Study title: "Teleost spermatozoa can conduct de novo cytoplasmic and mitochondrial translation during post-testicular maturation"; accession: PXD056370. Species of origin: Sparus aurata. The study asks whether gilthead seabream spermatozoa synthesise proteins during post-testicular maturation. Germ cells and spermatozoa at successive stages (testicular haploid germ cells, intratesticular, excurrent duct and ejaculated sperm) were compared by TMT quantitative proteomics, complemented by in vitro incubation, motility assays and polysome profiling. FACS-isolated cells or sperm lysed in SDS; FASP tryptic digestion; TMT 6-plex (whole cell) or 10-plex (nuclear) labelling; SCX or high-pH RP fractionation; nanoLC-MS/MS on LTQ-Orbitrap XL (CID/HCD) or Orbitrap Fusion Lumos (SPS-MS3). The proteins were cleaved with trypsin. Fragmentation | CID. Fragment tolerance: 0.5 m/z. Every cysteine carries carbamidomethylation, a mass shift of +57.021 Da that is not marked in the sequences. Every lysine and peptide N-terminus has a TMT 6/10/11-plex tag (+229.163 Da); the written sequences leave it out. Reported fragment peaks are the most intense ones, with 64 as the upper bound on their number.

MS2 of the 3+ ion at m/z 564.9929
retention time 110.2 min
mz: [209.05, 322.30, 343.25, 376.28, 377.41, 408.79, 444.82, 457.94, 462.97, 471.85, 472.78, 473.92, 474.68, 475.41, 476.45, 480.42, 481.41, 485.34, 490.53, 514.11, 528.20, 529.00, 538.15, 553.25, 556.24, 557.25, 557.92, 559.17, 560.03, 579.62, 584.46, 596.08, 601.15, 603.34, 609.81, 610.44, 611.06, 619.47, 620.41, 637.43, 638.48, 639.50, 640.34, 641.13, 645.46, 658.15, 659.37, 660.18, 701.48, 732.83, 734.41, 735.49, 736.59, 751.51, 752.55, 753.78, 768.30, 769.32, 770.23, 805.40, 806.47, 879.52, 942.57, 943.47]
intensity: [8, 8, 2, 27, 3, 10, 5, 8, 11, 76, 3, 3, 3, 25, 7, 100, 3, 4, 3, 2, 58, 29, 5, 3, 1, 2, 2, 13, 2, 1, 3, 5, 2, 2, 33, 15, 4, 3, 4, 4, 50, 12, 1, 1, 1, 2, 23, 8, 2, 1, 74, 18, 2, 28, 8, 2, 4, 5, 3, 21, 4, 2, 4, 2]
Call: IFEDAHLYVK
Estimated probability: 0.99
Modified residues: only the fixed ones
Elemental formula: C75[13C]8H127N15[15N]2O20
Calculated mass: 1691.9652 Da
Matched intensity: 78%
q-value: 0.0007
Source protein: Dynein axonemal heavy chain 8 (DNAH8, A0A671YVZ2)
Taxon: Sparus aurata
Measured neutral mass: 1691.957 Da
Order taken from the database: F2-E3
Assigned peaks: 376.28 = y1 +K, 475.41 = y2 +V, 638.48 = y3 +Y, 751.51 = y4 +L, 444.82 = y5 2+ +H, 480.42 = y6 2+ +A, 343.25 = b1 +I, 619.47 = b3 +FE, 734.41 = b4 +D, 805.40 = b5 +A, 471.85 = b6 2+ +H, 528.20 = b7 2+ +L, 609.81 = b8 2+ +Y, 659.37 = b9 2+ +V, 620.41 = y3-H2O, 462.97 = b6-H2O 2+, 559.17 = parent-H2O 3+, 377.41 = y1 isotope, 476.45 = y2 isotope, 639.50 = y3 isotope, 735.49 = b4 isotope, 752.55 = y4 isotope, 806.47 = b5 isotope